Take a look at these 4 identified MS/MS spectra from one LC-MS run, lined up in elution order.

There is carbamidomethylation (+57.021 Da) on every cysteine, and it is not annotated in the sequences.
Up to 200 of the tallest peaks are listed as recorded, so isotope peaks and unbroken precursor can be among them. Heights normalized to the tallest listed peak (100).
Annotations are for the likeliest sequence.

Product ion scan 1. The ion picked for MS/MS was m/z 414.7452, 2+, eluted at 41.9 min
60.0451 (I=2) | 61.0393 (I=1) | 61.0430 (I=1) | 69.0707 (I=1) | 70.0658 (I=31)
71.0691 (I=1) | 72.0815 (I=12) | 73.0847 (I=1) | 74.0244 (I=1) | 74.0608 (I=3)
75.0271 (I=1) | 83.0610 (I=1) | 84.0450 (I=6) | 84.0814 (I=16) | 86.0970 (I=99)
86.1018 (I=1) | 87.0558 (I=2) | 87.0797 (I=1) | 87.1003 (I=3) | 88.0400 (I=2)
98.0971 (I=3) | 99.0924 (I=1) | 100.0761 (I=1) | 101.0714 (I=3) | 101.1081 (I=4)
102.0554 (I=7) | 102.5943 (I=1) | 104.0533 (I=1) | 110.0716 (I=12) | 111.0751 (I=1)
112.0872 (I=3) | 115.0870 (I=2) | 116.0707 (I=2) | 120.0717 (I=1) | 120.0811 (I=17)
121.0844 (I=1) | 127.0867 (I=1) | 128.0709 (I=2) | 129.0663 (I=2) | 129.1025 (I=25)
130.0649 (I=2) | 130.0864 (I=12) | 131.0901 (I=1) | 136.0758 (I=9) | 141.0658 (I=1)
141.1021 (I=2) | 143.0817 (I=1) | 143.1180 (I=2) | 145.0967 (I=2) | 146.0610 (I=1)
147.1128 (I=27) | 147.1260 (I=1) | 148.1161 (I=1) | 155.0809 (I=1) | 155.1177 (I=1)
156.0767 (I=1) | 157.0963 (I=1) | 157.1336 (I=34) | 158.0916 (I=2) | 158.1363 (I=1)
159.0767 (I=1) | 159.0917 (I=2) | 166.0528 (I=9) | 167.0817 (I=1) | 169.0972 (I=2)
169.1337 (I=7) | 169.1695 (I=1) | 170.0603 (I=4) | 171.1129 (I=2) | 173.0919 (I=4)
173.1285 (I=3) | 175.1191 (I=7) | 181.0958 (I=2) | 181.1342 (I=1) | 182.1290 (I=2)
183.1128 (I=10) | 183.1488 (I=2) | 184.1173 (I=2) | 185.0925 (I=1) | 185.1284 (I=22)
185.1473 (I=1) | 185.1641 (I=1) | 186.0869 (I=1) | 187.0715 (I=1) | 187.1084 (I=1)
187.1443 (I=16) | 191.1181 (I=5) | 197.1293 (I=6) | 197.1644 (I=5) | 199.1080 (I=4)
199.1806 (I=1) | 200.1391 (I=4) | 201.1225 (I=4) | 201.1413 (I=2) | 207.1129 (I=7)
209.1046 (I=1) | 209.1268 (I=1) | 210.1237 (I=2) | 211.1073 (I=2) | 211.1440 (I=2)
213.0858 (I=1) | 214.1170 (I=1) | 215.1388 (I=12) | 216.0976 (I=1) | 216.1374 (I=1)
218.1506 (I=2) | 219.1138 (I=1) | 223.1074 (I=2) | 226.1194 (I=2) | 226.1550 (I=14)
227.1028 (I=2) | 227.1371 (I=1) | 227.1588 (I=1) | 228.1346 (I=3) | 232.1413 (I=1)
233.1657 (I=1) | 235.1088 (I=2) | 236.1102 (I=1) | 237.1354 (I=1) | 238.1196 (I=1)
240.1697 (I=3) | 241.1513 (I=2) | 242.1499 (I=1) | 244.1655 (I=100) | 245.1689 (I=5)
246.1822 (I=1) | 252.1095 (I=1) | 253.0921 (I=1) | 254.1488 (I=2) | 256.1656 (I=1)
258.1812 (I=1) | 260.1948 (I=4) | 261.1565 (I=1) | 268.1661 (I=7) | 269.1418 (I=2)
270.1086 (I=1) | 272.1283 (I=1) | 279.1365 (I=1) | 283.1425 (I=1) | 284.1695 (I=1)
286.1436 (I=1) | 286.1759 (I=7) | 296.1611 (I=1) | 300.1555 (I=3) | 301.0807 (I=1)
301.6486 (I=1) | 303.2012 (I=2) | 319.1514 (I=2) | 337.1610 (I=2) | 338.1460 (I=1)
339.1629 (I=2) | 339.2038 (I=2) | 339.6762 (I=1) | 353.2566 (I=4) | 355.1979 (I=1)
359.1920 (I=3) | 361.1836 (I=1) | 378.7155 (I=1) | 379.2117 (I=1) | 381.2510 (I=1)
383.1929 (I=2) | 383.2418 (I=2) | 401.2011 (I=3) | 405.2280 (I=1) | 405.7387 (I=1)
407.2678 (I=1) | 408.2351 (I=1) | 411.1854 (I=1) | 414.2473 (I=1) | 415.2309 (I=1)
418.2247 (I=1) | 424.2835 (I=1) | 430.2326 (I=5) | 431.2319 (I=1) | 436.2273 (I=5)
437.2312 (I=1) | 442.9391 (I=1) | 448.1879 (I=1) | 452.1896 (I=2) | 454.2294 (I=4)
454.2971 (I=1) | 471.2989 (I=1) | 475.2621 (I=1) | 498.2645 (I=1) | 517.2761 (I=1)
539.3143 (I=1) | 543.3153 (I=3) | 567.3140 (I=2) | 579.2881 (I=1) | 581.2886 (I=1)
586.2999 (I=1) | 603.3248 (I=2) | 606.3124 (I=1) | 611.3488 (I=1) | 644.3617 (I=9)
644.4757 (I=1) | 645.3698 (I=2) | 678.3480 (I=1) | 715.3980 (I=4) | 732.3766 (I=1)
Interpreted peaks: 147.1128 [y(1)] | 244.1655 [y(2)] | 359.1920 [y(3)] | 430.2326 [y(4)] | 543.3153 [y(5)] | 644.3617 [y(6)] | 715.3980 [y(7)] | 185.1284 [b(2)] | 286.1759 [b(3)] | 129.1025 [y(1)-18] | 130.0864 [y(1)-17] | 226.1550 [y(2)-18] | 227.1371 [y(2)-17] | 268.1661 [b(3)-18] | 381.2510 [b(4)-18] | 567.3140 [b(6)-18] | 157.1336 [a(2)] | 258.1812 [a(3)] | 405.7387 [p-18^2] | 145.0967 [internal-AT-28] | 155.0809 [internal-AT-18] | 159.0767 [internal-AD-28] | 173.0919 [internal-AT] | 185.0925 [internal-DP-28] | 187.0715 [internal-AD] | 187.1443 [internal-TI-28] | 197.1293 [internal-TI-18] | 213.0858 [internal-DP] | 215.1388 [internal-TI] | 300.1555 [internal-IAD] | 401.2011 [internal-TIAD] | 70.0658 [P immonium] | 74.0608 [T immonium] | 84.0814 [K-17 immonium] | 86.0970 [L/I immonium] | 88.0400 [D immonium] | 101.1081 [K immonium] | 71.0691 [P immonium isotope] | 131.0901 [y(1)-17 isotope] | 148.1161 [y(1) isotope] | 158.1363 [a(2) isotope] | 227.1588 [y(2)-18 isotope] | 245.1689 [y(2) isotope] | 431.2319 [y(4) isotope] | 645.3698 [y(6) isotope]
Interpretation: LATIADPK (very high)
Modifications: none
Elemental formula: C37H65N9O12
Monoisotopic mass: 827.4753 Da
Matched intensity: 60%
Bonds covered: 7 of 7

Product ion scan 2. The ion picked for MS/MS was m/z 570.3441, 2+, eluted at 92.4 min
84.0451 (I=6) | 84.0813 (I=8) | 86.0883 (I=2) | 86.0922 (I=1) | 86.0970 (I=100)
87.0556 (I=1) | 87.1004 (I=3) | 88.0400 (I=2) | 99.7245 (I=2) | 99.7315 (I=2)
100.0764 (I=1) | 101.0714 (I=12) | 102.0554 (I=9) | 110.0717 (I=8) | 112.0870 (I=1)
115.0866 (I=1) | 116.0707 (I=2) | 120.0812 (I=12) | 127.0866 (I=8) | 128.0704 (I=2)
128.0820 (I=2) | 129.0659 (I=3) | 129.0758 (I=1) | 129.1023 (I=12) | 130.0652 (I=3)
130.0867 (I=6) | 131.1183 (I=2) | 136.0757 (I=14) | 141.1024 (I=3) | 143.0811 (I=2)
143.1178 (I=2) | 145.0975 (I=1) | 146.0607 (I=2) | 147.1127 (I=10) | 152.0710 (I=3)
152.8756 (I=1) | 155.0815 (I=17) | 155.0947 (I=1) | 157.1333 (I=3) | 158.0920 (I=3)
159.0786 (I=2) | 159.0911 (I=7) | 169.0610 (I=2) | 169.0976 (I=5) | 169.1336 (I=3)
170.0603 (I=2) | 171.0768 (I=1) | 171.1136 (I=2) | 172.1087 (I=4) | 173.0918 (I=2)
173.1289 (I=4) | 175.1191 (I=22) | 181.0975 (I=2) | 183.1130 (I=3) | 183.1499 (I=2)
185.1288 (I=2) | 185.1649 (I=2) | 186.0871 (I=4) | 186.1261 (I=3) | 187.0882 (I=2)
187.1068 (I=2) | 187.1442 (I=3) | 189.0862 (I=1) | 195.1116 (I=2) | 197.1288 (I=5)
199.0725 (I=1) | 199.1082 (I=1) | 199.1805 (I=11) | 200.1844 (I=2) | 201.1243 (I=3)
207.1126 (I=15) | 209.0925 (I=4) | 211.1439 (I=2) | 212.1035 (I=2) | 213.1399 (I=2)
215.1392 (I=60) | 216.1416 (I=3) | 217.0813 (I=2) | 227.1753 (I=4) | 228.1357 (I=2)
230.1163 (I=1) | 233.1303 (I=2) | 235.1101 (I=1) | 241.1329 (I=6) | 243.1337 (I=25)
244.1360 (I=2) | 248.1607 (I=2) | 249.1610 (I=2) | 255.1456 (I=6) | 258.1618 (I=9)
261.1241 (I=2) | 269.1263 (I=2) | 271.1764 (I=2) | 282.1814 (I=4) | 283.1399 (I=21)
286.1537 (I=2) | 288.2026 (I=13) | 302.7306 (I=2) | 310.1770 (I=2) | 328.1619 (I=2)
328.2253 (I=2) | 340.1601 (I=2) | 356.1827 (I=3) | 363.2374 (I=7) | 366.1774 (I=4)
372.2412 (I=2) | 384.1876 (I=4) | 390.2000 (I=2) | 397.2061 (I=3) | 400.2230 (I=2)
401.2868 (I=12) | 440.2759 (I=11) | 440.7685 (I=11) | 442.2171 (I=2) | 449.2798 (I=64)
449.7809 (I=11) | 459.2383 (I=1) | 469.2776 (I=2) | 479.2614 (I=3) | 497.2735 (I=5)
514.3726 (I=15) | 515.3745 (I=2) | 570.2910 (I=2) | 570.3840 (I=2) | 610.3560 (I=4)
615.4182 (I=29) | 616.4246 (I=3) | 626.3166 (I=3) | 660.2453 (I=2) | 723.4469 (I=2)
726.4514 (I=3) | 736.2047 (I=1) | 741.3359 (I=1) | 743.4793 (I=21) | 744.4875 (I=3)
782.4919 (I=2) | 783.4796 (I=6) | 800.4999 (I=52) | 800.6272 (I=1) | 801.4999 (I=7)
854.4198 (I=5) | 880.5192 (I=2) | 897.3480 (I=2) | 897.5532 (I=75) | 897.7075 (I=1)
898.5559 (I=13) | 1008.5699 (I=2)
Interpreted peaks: 175.1191 [y(1)] | 288.2026 [y(2)] | 401.2868 [y(3)] | 514.3726 [y(4)] | 615.4182 [y(5)] | 743.4793 [y(6)] | 372.2412 [y(6)^2] | 800.4999 [y(7)] | 897.5532 [y(8)] | 449.2798 [y(8)^2] | 243.1337 [b(2)] | 397.2061 [b(4)] | 626.3166 [b(6)] | 158.0920 [y(1)-17] | 271.1764 [y(2)-17] | 726.4514 [y(6)-17] | 363.2374 [y(6)-18^2] | 782.4919 [y(7)-18] | 783.4796 [y(7)-17] | 880.5192 [y(8)-17] | 440.2759 [y(8)-18^2] | 440.7685 [y(8)-17^2] | 215.1392 [a(2)] | 127.0866 [internal-PG-28] | 155.0815 [internal-PG] | 186.0871 [internal-GQ] | 199.1805 [internal-LI-28] | 227.1753 [internal-LI] | 283.1399 [internal-PGQ] | 328.2253 [internal-TLI] | 384.1876 [internal-PGQT] | 497.2735 [internal-PGQTL] | 610.3560 [internal-PGQTLI] | 84.0451 [E-18 immonium] | 86.0970 [L/I immonium] | 101.0714 [Q immonium] | 102.0554 [E immonium] | 112.0870 [R-17 immonium] | 87.1004 [L/I immonium isotope] | 200.1844 [internal-LI-28 isotope] | 216.1416 [a(2) isotope] | 244.1360 [b(2) isotope] | 449.7809 [y(8)^2 isotope] | 515.3745 [y(4) isotope] | 616.4246 [y(5) isotope] | 744.4875 [y(6) isotope] | 801.4999 [y(7) isotope] | 898.5559 [y(8) isotope]
Interpretation: IEPGQTLIIR (very high)
Modifications: none
Elemental formula: C51H90N14O15
Monoisotopic mass: 1138.6710 Da
Matched intensity: 70%
Bonds covered: 8 of 9
Taxon: Caenorhabditis elegans

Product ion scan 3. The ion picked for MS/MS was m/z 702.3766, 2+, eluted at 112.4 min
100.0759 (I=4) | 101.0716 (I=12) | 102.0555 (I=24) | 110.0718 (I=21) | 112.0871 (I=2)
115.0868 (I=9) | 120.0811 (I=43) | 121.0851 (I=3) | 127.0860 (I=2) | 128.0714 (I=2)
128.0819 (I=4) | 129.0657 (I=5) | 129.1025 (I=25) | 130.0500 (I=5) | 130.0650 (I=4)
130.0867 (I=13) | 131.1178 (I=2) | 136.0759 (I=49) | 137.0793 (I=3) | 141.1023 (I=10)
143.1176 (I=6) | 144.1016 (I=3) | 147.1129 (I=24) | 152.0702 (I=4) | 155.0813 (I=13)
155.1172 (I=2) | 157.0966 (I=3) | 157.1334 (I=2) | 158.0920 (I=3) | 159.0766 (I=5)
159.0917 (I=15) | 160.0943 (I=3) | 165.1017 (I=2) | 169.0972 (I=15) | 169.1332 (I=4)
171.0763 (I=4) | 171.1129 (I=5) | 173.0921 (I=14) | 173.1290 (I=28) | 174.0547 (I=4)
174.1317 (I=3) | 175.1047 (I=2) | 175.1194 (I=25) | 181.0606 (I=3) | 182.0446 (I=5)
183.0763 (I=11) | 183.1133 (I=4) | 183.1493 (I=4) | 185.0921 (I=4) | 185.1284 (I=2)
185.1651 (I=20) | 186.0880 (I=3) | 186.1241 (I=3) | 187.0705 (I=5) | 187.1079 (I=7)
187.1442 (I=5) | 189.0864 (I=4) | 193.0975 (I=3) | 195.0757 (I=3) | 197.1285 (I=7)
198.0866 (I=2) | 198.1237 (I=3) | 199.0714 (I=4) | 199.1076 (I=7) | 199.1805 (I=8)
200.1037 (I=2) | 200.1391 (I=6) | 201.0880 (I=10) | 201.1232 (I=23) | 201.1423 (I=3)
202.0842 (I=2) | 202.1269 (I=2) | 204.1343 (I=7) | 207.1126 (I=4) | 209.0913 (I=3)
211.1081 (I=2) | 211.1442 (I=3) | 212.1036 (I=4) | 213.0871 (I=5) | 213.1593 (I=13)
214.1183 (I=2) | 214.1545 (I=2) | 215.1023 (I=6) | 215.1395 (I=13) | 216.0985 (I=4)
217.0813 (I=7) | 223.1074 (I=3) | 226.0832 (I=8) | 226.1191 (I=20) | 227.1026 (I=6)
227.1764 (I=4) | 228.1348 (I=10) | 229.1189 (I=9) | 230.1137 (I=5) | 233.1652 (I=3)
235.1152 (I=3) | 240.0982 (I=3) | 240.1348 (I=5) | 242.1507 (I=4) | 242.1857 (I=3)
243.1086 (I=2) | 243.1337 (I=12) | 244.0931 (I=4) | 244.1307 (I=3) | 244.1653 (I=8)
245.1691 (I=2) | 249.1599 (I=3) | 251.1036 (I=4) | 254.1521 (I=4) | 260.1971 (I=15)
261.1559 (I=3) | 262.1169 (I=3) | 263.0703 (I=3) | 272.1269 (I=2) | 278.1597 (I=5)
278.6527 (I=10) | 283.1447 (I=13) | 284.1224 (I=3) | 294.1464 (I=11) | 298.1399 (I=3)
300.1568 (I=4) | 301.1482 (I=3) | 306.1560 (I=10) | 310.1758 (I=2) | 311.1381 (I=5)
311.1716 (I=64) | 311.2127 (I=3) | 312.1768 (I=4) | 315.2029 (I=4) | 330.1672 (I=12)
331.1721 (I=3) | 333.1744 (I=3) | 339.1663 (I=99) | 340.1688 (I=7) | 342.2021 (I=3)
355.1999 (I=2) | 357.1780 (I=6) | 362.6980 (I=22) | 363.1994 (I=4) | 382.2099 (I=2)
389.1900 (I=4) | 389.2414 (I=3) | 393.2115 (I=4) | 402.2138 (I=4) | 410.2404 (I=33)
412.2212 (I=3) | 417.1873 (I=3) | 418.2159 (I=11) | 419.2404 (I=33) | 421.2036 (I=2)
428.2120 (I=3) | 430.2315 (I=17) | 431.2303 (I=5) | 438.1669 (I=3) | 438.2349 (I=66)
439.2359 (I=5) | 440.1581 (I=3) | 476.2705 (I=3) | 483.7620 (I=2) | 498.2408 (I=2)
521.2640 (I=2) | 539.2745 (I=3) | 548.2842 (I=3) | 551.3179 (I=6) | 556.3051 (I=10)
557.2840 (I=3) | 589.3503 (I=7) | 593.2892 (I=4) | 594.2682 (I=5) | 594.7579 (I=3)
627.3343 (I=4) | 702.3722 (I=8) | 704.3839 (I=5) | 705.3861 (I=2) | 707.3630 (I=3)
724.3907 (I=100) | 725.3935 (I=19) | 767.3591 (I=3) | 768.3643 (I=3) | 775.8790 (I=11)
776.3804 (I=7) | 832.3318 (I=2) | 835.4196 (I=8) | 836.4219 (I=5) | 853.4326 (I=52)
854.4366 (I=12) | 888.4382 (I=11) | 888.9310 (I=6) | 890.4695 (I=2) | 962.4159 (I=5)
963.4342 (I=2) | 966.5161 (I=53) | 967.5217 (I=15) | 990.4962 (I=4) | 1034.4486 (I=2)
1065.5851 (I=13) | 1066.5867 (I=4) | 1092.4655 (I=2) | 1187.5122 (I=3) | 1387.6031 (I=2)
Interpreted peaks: 175.1194 [y(1)] | 419.2404 [y(3)] | 556.3051 [y(4)] | 627.3343 [y(5)] | 724.3907 [y(6)] | 362.6980 [y(6)^2] | 853.4326 [y(7)] | 966.5161 [y(8)] | 483.7620 [y(8)^2] | 1065.5851 [y(9)] | 226.0832 [b(2)] | 339.1663 [b(3)] | 438.2349 [b(4)] | 551.3179 [b(5)] | 158.0920 [y(1)-17] | 402.2138 [y(3)-17] | 539.2745 [y(4)-17] | 707.3630 [y(6)-17] | 835.4196 [y(7)-18] | 418.2159 [y(7)-18^2] | 421.2036 [b(4)-17] | 198.0866 [a(2)] | 311.1716 [a(3)] | 410.2404 [a(4)] | 702.3722 [p^2] | 141.1023 [internal-PA-28] | 169.0972 [internal-PA] | 185.1651 [internal-IV-28] | 199.1076 [internal-EP-28] | 200.1391 [internal-NI-28] | 209.0913 [internal-EP-18] | 213.1593 [internal-IV] | 215.1395 [internal-IE-28] | 227.1026 [internal-EP] | 228.1348 [internal-NI] | 243.1337 [internal-IE] | 298.1399 [internal-EPA] | 306.1560 [internal-PAH] | 342.2021 [internal-VIE] | 101.0716 [Q immonium] | 102.0555 [E immonium] | 110.0718 [H immonium] | 112.0871 [R-17 immonium] | 120.0811 [F immonium] | 121.0851 [F immonium isotope] | 312.1768 [a(3) isotope] | 340.1688 [b(3) isotope] | 363.1994 [y(6)^2 isotope] | 439.2359 [b(4) isotope] | 725.3935 [y(6) isotope] | 836.4219 [y(7)-18 isotope] | 854.4366 [y(7) isotope] | 967.5217 [y(8) isotope] | 1066.5867 [y(9) isotope]
Interpretation: [Gln->pyro-Glu]-QNIVIEPAHPFR (very high)
Modifications: cyclisation to pyroglutamate on the N-terminus
Elemental formula: C65H98N18O17
Monoisotopic mass: 1402.7357 Da
Matched intensity: 54%
Bonds covered: 9 of 11
Taxon: Caenorhabditis elegans

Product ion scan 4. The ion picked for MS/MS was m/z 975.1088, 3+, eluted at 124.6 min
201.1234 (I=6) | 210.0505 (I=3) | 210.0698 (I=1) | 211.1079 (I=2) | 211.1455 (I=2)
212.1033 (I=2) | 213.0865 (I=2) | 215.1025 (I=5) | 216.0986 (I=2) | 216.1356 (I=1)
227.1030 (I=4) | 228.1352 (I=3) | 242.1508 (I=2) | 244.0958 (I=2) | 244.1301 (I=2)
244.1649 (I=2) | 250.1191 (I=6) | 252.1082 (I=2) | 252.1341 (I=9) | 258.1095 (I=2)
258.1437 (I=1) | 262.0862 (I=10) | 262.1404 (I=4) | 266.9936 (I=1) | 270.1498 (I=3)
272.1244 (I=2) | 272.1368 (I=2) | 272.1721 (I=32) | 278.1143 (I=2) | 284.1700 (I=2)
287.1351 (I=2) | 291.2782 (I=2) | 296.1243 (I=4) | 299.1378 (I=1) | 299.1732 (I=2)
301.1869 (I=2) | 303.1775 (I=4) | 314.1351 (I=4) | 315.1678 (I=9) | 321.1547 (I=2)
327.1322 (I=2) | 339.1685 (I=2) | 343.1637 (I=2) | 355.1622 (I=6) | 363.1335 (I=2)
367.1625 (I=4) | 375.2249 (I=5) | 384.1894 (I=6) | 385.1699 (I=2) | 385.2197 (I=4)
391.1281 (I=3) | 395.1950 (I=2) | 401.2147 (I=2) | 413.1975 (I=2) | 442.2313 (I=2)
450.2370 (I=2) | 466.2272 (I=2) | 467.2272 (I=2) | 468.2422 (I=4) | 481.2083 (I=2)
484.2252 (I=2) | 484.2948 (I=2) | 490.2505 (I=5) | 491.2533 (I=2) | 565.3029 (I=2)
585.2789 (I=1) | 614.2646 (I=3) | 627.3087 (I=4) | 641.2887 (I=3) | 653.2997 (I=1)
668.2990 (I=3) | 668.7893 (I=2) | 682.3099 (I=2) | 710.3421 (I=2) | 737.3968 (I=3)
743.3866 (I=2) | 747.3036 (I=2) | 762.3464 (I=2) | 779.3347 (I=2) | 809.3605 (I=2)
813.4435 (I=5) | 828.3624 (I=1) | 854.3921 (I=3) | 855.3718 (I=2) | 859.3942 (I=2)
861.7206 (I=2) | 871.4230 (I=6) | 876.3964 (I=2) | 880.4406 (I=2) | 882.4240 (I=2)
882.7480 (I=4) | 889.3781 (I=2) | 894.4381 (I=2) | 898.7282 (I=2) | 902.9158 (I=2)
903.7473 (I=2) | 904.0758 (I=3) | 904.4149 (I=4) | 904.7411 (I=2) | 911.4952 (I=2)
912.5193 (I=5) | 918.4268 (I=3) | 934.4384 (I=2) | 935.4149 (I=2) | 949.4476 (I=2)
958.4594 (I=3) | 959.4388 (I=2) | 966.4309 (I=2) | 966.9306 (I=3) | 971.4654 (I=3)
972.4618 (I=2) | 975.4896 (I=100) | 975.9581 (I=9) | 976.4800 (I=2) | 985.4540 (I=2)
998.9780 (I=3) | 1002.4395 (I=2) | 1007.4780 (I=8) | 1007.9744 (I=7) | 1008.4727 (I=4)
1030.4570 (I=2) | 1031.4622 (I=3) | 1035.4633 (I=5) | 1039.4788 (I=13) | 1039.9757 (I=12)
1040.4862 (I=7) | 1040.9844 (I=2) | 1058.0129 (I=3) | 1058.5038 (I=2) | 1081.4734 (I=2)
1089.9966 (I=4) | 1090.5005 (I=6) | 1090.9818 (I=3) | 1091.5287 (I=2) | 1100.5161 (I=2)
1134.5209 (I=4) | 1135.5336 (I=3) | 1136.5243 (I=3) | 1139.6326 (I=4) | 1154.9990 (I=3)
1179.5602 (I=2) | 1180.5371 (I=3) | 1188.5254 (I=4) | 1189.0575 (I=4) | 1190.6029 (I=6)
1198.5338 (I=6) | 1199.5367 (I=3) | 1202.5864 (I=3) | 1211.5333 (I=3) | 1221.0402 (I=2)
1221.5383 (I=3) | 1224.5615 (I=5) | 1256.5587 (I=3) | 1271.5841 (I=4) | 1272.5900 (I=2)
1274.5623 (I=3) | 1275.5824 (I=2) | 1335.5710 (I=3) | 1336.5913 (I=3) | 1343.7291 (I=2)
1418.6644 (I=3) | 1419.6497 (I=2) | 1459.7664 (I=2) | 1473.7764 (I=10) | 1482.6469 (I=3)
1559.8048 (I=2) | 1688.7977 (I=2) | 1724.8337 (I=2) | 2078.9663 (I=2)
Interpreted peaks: 262.1404 [y(2)] | 375.2249 [y(3)] | 490.2505 [y(4)] | 627.3087 [y(5)] | 1035.4633 [y(8)] | 1198.5338 [y(9)] | 1335.5710 [y(10)] | 668.2990 [y(10)^2] | 1482.6469 [y(11)] | 1039.4788 [y(16)^2] | 1089.9966 [y(17)^2] | 903.7473 [y(22)^3] | 215.1025 [b(2)] | 413.1975 [b(4)] | 244.1301 [y(2)-18] | 971.4654 [y(8)-64] | 1134.5209 [y(9)-64] | 1271.5841 [y(10)-64] | 1007.4780 [y(16)-64^2] | 1030.4570 [y(16)-18^2] | 1081.4734 [y(17)-17^2] | 1154.9990 [y(18)-17^2] | 1211.5333 [y(19)-18^2] | 395.1950 [b(4)-18] | 466.2272 [b(5)-18] | 828.3624 [b(8)-18] | 1136.5243 [b(11)-64] | 854.3921 [b(15)-18^2] | 287.1351 [internal-TAN] | 296.1243 [internal-DPT-18] | 314.1351 [internal-DPT] | 355.1622 [internal-PEQ] | 363.1335 [internal-NM[Oxidation]T] | 384.1894 [internal-PTAN] | 385.1699 [internal-DPTA] | 468.2422 [internal-PEQL] | 481.2083 [internal-HDLD] | 491.2533 [y(4) isotope] | 904.0758 [y(22)^3 isotope] | 904.4149 [y(22)^3 2nd isotope] | 972.4618 [y(8)-64 isotope] | 1007.9744 [y(16)-64^2 isotope] | 1008.4727 [y(16)-64^2 2nd isotope] | 1039.9757 [y(16)^2 isotope] | 1040.4862 [y(16)^2 2nd isotope] | 1040.9844 [y(16)^2 3rd isotope] | 1090.5005 [y(17)^2 isotope] | 1135.5336 [y(9)-64 isotope] | 1199.5367 [y(9) isotope] | 1272.5900 [y(10)-64 isotope]
Interpretation: VDPTANM[Oxidation]TPEQLQFHYFNM[Oxidation]HDLDK (high)
Modifications: oxidation on M7 and oxidation on M19
Elemental formula: C128H187N33O42S2
Monoisotopic mass: 2922.2953 Da
Matched intensity: 30%
Bonds covered: 12 of 23
Taxon: Caenorhabditis elegans

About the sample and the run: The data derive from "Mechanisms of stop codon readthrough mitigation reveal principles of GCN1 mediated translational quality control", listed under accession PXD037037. Species listed for the study: Caenorhabditis elegans and Homo sapiens. Protein cleavage by trypsin. Data were collected with HCD fragmentation on Q Exactive HF.